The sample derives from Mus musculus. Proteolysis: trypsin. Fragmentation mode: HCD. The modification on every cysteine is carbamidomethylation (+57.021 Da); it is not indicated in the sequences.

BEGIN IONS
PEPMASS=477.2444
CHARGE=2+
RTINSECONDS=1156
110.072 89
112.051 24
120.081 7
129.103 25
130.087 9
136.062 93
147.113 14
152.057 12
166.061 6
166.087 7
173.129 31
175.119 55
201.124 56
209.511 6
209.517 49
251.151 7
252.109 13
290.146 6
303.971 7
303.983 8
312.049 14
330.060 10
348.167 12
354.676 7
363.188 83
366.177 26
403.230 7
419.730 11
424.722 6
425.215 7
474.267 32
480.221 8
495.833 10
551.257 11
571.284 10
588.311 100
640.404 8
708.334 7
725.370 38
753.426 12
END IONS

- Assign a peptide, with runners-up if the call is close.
  1. DIHNAIDR | 0.99

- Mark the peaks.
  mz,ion
110.072,H immonium
175.119,y1
201.124,a2
251.151,internal-IH
252.109,internal-HN
290.146,y2
348.167,b3-H2O
354.676,y6-NH3²⁺
363.188,y6²⁺
366.177,b3
403.230,y3
419.730,y7²⁺
474.267,y4
480.221,b4
551.257,b5
571.284,y5-NH3
588.311,y5
725.370,y6

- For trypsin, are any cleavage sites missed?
  It has none.

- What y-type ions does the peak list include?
  y1, y2, y3, y4, y5, y6 and y7.

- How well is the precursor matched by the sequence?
  The computed m/z is 477.2436; the error is therefore +1.7 ppm.

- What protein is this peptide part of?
  VPS9 domain-containing protein 1 (Vps9d1, Q8C190), residues 434 to 441.